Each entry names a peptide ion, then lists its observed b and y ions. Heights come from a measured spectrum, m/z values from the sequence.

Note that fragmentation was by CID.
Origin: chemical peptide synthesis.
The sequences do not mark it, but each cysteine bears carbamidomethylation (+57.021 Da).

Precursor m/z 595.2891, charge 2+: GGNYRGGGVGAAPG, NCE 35
173.092  11% = y2
244.129  5% = y3
372.188  2% = y5
473.728  4% = b11²⁺
509.247  22% = b12²⁺
538.268  1% = y12²⁺
548.258  3% = b5
557.773  7% = b13²⁺
818.390  6% = b9
875.412  2% = b10
946.449  13% = b11
1017.486  100% = b12

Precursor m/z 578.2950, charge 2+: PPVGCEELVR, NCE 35
175.119  4% = y1
195.113  2% = b2
274.187  2% = y2
294.181  5% = b3
351.203  2% = b4
387.271  8% = y3
403.197  2% = y6²⁺
481.242  3% = y8²⁺
511.233  2% = b5
516.314  9% = y4
529.769  100% = y9²⁺
640.276  5% = b6
645.357  6% = y5
769.319  8% = b7
805.387  6% = y6
862.409  50% = y7
882.403  8% = b8
961.477  19% = y8
981.471  13% = b9
1058.530  20% = y9

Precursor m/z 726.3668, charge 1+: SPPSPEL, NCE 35
282.145  4% = b3
358.197  100% = y3
369.177  37% = b4
445.229  5% = y4
466.230  5% = b5
542.282  76% = y5
595.272  28% = b6
639.335  27% = y6

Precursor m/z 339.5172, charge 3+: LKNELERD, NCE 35
242.186  3% = b2
243.140  7% = b4²⁺
266.640  7% = y4²⁺
290.146  15% = y2
299.682  32% = b5²⁺
331.161  3% = y5²⁺
356.229  2% = b3
364.203  2% = b6²⁺
388.183  7% = y6²⁺
419.188  98% = y3
442.253  7% = b7²⁺
452.230  100% = y7²⁺
485.272  15% = b4
532.273  8% = y4

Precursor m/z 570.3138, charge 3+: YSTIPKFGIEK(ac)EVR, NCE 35
251.103  5% = b2
274.187  2% = y2
352.150  2% = b3
403.230  2% = y3
419.229  2% = b7²⁺
436.745  4% = y7²⁺
447.740  1% = b8²⁺
465.234  5% = b4
504.282  1% = b9²⁺
622.854  100% = y10²⁺
679.396  9% = y11²⁺
702.378  3% = y5
718.377  2% = b12²⁺
729.919  35% = y12²⁺
767.911  1% = b13²⁺
773.435  6% = y13²⁺

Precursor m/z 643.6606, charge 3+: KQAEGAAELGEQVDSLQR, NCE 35
303.178  23% = y2
328.198  2% = b3
359.198  6% = y6²⁺
393.193  4% = b8²⁺
416.262  16% = y3
423.227  8% = y7²⁺
449.735  10% = b9²⁺
457.241  7% = b4
478.246  14% = b10²⁺
487.749  7% = y8²⁺
503.294  32% = y4
514.262  1% = b5
516.259  11% = y9²⁺
542.767  32% = b11²⁺
572.801  9% = y10²⁺
585.299  9% = b6
606.796  72% = b12²⁺
618.321  100% = y5
637.323  14% = y11²⁺
656.336  56% = b7
672.841  3% = y12²⁺
713.844  35% = b14²⁺
717.389  46% = y6
736.871  9% = y14²⁺
757.360  20% = b15²⁺
785.379  36% = b8
801.392  2% = y15²⁺
813.902  27% = b16²⁺
836.910  2% = y16²⁺
845.448  18% = y7
877.931  53% = b17²⁺
898.463  16% = b9
900.940  5% = y17²⁺
955.484  7% = b10
974.490  6% = y8
1031.512  14% = y9
1084.527  12% = b11
1212.585  1% = b12

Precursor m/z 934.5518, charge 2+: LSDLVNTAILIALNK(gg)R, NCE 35
316.150  4% = b3
417.257  6% = y2
429.234  4% = b4
528.303  6% = b5
531.300  28% = y3
642.346  3% = b6
644.384  43% = y4
670.904  7% = y11²⁺
715.421  100% = y5
720.438  2% = y12²⁺
743.393  3% = b7
776.980  4% = y13²⁺
814.430  11% = b8
828.505  63% = y6
834.494  5% = y14²⁺
847.496  1% = b15²⁺
878.010  17% = y15²⁺
941.589  51% = y7
1040.599  18% = b10
1054.673  42% = y8
1125.710  26% = y9
1153.683  15% = b11
1224.720  10% = b12
1226.758  18% = y10
1337.804  5% = b13
1340.801  35% = y11
1439.869  8% = y12
1451.847  1% = b14
1693.985  2% = b15

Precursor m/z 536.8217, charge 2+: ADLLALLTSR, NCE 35
175.119  6% = y1
187.071  2% = b2
262.151  39% = y2
295.187  1% = y5²⁺
300.155  26% = b3
330.706  1% = y6²⁺
363.199  90% = y3
387.248  4% = y7²⁺
413.239  44% = b4
443.790  20% = y8²⁺
476.283  90% = y4
484.277  65% = b5
501.303  16% = y9²⁺
589.367  69% = y5
597.361  69% = b6
660.404  97% = y6
710.445  100% = b7
773.488  25% = y7
811.492  50% = b8
886.572  9% = y8
898.524  6% = b9

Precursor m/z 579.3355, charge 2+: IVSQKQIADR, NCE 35
175.119  7% = y1
213.160  8% = b2
290.146  5% = y2
300.192  1% = b3
361.183  10% = y3
365.714  3% = y6²⁺
428.250  2% = b4
429.743  2% = y7²⁺
473.259  100% = y8²⁺
474.267  16% = y4
522.793  23% = y9²⁺
556.345  9% = b5
602.326  28% = y5
684.404  5% = b6
730.421  24% = y6
797.488  5% = b7
858.479  7% = y7
868.525  2% = b8
945.511  43% = y8
983.552  13% = b9

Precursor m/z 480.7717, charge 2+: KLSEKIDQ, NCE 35
147.076  12% = y1
242.186  12% = b2
262.103  18% = y2
329.218  4% = b3
375.187  5% = y3
407.737  19% = b7²⁺
416.724  12% = y7²⁺
458.261  19% = b4
503.282  9% = y4
586.356  9% = b5
632.325  7% = y5
699.440  14% = b6
719.357  100% = y6
814.467  53% = b7
832.441  79% = y7